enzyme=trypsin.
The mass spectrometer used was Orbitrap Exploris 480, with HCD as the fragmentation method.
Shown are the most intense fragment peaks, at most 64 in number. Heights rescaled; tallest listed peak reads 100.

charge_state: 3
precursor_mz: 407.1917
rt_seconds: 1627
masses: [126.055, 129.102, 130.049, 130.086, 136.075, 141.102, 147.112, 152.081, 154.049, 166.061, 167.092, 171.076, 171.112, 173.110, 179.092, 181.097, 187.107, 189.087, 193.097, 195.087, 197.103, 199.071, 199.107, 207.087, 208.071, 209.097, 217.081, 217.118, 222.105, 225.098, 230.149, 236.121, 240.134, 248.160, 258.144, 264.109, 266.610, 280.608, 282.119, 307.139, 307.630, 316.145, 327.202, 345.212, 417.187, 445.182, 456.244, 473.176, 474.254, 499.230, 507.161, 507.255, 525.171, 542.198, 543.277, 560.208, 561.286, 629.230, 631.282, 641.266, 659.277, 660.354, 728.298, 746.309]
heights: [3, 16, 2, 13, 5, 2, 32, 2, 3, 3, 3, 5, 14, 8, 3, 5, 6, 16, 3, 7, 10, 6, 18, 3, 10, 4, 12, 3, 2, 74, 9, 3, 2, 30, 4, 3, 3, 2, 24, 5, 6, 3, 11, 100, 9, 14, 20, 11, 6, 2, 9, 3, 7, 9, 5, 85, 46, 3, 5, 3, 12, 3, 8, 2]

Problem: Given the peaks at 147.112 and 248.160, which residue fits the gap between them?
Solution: The residue matching the gap of 101.048 is threonine (T), residue mass 101.048.

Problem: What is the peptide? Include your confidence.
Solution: SHGYDVSEPTK, probability 99%

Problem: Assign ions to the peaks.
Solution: 345.212 y3 | 560.208 b5 | 225.098 b2 | 561.286 y5 | 147.112 y1 | 248.160 y2 | 282.119 b3 | 456.244 y4-18 | 199.107 int(PT) | 129.102 y1-18 | 189.087 int(SE-28) | 445.182 b4 | 171.112 int(PT-28) | 130.086 y1-17 | 659.277 b6 | 217.081 int(SE) | 473.176 int(HGYD) | 327.202 y3-18 | 197.103 a2 | 417.187 a4 | 230.149 y2-18 | 542.198 b5-18 | 173.110 y3(2+) | 728.298 b7-18 | 195.087 int(HG) | 474.254 y4 | 187.107 int(VS) | 199.071 int(SE-18) | 631.282 a6 | 136.075 imm(Y) | 181.097 int(PT-18) | 543.277 y5-18 | 641.266 b6-18 | 167.092 int(HG-28) | 264.109 b3-18 | 207.087 b2-18 | 660.354 y6 | 280.608 b5(2+) | 746.309 b7

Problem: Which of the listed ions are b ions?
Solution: b2, b3, b4, b5, b6 and b7.

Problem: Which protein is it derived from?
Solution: carbonic anhydrase (AXG93_1865s1160, A0A176WG83), residues 121 to 131.

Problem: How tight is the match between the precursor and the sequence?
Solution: The error is +1.3 ppm, given a calculated m/z of 407.1912.